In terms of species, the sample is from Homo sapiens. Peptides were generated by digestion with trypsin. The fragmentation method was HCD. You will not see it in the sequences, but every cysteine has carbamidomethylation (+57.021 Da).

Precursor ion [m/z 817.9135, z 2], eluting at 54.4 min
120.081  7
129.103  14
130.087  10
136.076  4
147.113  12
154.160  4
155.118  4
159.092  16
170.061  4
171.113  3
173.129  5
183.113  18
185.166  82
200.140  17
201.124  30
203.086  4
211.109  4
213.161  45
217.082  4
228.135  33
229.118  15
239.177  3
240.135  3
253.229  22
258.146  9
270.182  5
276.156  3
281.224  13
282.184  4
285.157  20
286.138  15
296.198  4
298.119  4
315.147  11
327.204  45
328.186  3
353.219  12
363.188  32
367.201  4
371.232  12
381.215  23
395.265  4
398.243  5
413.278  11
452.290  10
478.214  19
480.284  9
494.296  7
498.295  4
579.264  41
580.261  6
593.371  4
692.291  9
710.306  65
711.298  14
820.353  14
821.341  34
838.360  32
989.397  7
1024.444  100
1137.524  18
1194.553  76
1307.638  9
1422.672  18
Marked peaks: 129.103 is y1-H2O, 130.087 is y1-NH3, 147.113 is y1, 159.092 is imm W, 171.113 is internal LG, 185.166 is a2, 201.124 is internal LN(deam)-CO, 213.161 is b2, 217.082 is internal TD, 229.118 is internal LN(deam), 258.146 is y2-H2O, 276.156 is y2, 315.147 is internal WQ, 328.186 is b3, 363.188 is y3, 478.214 is y4, 480.284 is b5-H2O, 498.295 is b5, 579.264 is y5, 593.371 is b6-H2O, 692.291 is y6-H2O, 710.306 is y6, 820.353 is y7-H2O, 821.341 is y7-NH3, 838.360 is y7, 1024.444 is y8, 1137.524 is y9, 1194.553 is y10, 1307.638 is y11, 1422.672 is y12
Call: VLN(deam)LGLWQMTDSEK
Confidence: high, 99%
Not ruled out: none close
PTMs: deamidation on N3 | Chemical formula: C72H115N17O24S | Monoisotopic mass: 1633.8022 Da | Mass error: +6.3 ppm | Explained intensity: 67% | Protein's organism: Homo sapiens | Order taken from the database: V1-L2